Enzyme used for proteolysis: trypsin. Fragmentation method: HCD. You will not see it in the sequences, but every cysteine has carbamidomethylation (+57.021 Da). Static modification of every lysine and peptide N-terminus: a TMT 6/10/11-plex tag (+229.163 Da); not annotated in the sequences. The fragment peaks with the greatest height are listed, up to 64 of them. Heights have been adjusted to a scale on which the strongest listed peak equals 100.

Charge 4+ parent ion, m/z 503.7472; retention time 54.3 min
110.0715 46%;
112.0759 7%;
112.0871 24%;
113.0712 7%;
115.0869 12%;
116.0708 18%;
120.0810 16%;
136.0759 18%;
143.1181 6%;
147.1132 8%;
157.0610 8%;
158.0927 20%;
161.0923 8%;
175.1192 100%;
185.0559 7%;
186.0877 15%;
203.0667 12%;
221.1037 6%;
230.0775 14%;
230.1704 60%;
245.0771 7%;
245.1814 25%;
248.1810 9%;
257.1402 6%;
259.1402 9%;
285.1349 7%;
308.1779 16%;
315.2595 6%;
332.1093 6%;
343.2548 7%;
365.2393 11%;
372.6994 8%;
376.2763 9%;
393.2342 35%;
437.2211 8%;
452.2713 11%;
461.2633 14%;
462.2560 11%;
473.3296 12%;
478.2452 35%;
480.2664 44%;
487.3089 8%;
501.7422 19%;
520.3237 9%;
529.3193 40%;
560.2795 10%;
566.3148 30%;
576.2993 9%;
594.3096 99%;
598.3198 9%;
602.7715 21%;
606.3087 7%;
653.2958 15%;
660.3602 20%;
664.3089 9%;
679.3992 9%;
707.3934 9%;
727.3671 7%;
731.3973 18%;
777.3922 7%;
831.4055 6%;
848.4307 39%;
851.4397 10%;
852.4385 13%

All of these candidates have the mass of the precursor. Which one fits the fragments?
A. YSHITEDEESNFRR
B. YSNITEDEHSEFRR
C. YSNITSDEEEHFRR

C
Count the b and y ions that match: 3 for A, 8 for B and 11 for C.

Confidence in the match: confident
Peaks accounted for:
m/z 175.1192: y1
m/z 594.3096: b3
m/z 230.1704: whole tag
m/z 110.0715: H immonium
m/z 480.2664: b2
m/z 393.2342: b1
m/z 566.3148: a3
m/z 112.0871: R-NH3 immonium
m/z 602.7715: y9++
m/z 158.0927: y1-NH3
m/z 501.7422: y7++
m/z 136.0759: Y immonium
m/z 120.0810: F immonium
m/z 308.1779: y4++
m/z 653.2958: y10++
m/z 461.2633: y3-NH3
m/z 203.0667: int SD
m/z 365.2393: a1
m/z 452.2713: a2
m/z 462.2560: b2-H2O
m/z 598.3198: y4-NH3
m/z 576.2993: b3-H2O
m/z 679.3992: a4
m/z 707.3934: b4
m/z 437.2211: y6++
m/z 372.6994: y5++
m/z 727.3671: y5-NH3
m/z 185.0559: int SD-H2O
m/z 285.1349: int HF
m/z 245.0771: int DE
m/z 257.1402: int HF-CO
m/z 332.1093: int SDE